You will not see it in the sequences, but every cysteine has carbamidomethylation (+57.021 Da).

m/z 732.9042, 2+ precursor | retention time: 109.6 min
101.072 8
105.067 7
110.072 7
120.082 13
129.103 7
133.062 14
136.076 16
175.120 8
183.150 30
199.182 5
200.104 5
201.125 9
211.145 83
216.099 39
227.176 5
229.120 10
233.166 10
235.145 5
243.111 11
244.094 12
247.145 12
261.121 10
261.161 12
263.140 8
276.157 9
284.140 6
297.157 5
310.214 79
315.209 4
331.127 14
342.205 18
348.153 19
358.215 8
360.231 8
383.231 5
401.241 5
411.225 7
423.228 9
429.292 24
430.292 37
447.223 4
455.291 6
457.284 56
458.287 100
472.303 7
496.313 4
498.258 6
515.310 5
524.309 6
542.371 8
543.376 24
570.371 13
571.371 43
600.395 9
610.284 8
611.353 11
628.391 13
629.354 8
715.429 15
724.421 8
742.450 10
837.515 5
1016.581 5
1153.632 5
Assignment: IDLLSSLIYVSQN
Probability: 99%
Calculated monoisotopic mass: 1463.7872 Da
Error: +4.6 ppm
Bonds covered: 9 of 12
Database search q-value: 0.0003
Neutral mass: 1463.794 Da
Residues whose order the peaks leave open: I1-D2
Fragment assignments:
y3 348.15
b3 342.21
immonium Y 136.08
y3-NH3 331.13
y1 133.06
y2-NH3 244.09
y2-H2O 243.11
y2 261.12
b2 229.12
a2 201.13
immonium Q 101.07
b6 629.35
y5 610.28
b5-H2O 524.31
b4 455.29
b8-H2O 837.52
y4 447.22

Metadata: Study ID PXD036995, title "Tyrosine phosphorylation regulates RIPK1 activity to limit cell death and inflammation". The sample was obtained from Homo sapiens. Recorded for this sample: strain: HEK293T; material: cells; genotype: overexpression of Flag-tagged human RIPK1; treatment: anti-Flag pull-down of Flag-RIPK1; extract: anti-Flag immunoprecipitate, in-gel tryptic digest. Digestion of the proteins employed trypsin. Fragmentation was carried out by HCD, with Orbitrap Fusion as the instrument.